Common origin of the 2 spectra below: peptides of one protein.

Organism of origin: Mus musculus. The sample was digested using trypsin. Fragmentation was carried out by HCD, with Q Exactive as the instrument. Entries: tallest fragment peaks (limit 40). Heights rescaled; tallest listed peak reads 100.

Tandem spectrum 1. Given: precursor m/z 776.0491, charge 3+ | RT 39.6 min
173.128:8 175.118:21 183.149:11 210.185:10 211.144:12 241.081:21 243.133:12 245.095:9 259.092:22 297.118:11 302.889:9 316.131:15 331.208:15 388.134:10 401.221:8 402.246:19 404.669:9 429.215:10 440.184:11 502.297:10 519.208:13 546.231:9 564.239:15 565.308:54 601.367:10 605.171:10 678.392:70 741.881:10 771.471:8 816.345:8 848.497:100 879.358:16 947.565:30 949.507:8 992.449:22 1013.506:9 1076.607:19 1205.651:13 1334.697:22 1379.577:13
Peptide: QGQYSPM(ox)AIEEQ(deam)VAVIYAGVR (prob. 0.95)
Identified fragments:
y1	175.118
EE-18 internal	241.081
IE internal	243.133
PM(ox) internal	245.095
EE internal	259.092
b3-17	297.118
PM(ox)A internal	316.131
y3	331.208
EEQ(deam) internal	388.134
y4	402.246
PM(ox)AI internal	429.215
b5-18	546.231
b5	564.239
y5	565.308
y6	678.392
y8	848.497
b8	879.358
y9	947.565
b9	992.449
y10	1076.607
y11	1205.651
y12	1334.697
b12	1379.577

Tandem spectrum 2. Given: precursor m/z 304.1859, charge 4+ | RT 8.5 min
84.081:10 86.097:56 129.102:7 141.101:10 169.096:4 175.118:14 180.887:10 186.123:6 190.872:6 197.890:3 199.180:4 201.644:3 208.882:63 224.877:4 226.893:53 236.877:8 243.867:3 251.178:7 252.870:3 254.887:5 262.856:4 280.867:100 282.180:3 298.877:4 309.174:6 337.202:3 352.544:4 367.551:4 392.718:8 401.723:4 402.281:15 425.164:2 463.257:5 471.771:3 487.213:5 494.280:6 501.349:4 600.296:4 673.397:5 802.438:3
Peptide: LIK(cam)EGDVVKR (prob. 0.85); or (cam)-LIKEGDVVKR (prob. 0.05)
Too few site-determining ions to place the modification firmly.
Identified fragments, assuming the first:
Imm-K-17	84.081
Imm-L/I	86.097
y1	175.118
a2	199.180
y3^2	201.644
y4^2	251.178
y6^2	337.202
y9^3	367.551
y7-18^2	392.718
y7^2	401.723
y3	402.281
K(cam)EGD internal	487.213
y8^2	494.280
y4	501.349
y6	673.397
y7	802.438

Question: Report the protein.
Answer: ATP synthase F(1) complex subunit alpha, mitochondrial (Atp5f1a, Q03265).

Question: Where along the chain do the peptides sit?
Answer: LIKEGDVVKR (124-133), QGQYSPMAIEEQVAVIYAGVR (473-493).

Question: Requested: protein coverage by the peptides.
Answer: Sequence coverage is 6% (31 of 553 residues).